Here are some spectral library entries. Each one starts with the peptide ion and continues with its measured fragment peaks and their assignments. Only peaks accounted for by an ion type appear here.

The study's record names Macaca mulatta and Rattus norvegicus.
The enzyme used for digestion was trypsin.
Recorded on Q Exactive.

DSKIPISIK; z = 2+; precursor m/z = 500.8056
```
70.066 (rel. 62) imm P
84.081 (rel. 45) imm K-NH3
86.097 (rel. 88) imm L/I
129.102 (rel. 100) y1-H2O
130.086 (rel. 20) y1-NH3
147.112 (rel. 30) y1
175.071 (rel. 5) a2
260.196 (rel. 6) y2
298.175 (rel. 5) int(PIS)
313.149 (rel. 11) b3-H2O
329.218 (rel. 4) y3-H2O
331.160 (rel. 7) b3
347.228 (rel. 14) y3
411.257 (rel. 5) int(IPIS)
426.236 (rel. 7) b4-H2O
443.292 (rel. 6) y8++
444.244 (rel. 14) b4
557.364 (rel. 56) y5
670.450 (rel. 19) y6
798.539 (rel. 4) y7
```
Probability correct: 0.99